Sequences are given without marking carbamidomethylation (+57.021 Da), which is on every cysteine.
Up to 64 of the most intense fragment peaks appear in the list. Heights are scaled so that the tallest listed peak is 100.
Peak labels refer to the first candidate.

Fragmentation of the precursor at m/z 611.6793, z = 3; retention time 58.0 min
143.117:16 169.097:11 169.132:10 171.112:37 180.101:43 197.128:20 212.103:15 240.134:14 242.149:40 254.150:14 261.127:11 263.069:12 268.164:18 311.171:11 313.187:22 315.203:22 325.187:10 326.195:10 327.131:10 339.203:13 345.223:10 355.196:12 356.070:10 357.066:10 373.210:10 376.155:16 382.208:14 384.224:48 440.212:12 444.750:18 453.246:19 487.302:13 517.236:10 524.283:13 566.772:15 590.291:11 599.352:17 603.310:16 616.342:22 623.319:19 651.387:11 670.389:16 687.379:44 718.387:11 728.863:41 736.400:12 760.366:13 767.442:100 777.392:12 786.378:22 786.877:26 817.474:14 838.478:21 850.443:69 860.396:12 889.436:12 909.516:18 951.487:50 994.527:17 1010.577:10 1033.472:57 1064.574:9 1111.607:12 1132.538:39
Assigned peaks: y3 +PAK at 315.203; y7 at 599.352; y8 +A at 670.389; y9 +P at 767.442; y9^2 at 384.224; y10 +A at 838.478; y11 +A at 909.516; y13 +TT at 1111.607; b2 +VA at 171.112; b3 +A at 242.149; b4 +A at 313.187; b8 at 651.387; a2 at 143.117; AAP internal at 240.134; APV internal at 268.164; AAAP internal at 311.171; AAPV internal at 339.203; PAAAA internal at 382.208; PAAAAA internal at 453.246
Match: VAAAPVAAATTAAPAAAAAPAK
Posterior probability: 0.99
Modified residues: none
Molecular formula: C81H137N23O25
Intensity explained: 35%
Bond coverage: 11 of 21
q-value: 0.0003
From protein: Large ribosomal subunit protein uL10 (RPLP0, P05388)
Position in protein: 276-297
Taxon: Homo sapiens
Measured neutral mass: 1832.016 Da
Order not fixed by the main ion series: V1-A2, P5-A8, P20-K22

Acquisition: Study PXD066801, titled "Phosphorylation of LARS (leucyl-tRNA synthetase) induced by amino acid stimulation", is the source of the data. Taxon: Homo sapiens. The study asks which post-translational modifications leucyl-tRNA synthetase (LARS) acquires when cells are stimulated with amino acids, linked to its lysosomal, mTORC1-activating role. FLAG-tagged LARS expressed in HEK293T cells was affinity-purified after 24 h amino acid starvation or after 1 h amino acid restimulation, and the LARS gel band was analysed for phosphorylation. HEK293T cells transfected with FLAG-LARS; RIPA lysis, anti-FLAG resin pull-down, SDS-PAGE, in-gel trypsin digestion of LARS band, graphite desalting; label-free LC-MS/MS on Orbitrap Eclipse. The sample: strain: HEK293T; material: cells; genotype: overexpression of FLAG-tagged LARS; extract: anti-FLAG affinity purification, in-gel digest of LARS band. Protease: trypsin. Tandem mass spectra were obtained on Orbitrap Eclipse.